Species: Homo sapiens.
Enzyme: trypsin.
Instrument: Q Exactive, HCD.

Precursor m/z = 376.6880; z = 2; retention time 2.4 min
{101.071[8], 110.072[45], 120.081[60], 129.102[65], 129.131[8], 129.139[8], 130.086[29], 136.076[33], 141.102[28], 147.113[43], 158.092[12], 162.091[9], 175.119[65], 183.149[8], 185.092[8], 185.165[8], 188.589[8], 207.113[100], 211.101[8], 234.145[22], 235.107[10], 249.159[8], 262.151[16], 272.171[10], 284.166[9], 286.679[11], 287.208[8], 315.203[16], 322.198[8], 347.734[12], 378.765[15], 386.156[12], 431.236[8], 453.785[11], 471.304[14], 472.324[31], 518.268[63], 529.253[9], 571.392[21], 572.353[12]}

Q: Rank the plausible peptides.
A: SFSNAAR
Chance of being right: 0.90

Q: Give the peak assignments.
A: 175.119 = y1, 431.236 = y4, 518.268 = y5, 235.107 = b2, 158.092 = y1-NH3, 207.113 = a2, 120.081 = immonium F

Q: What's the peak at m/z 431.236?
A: Ion: y4. m/z: 431.236. Corresponds to the last 4 residues (NAAR), charge 1+.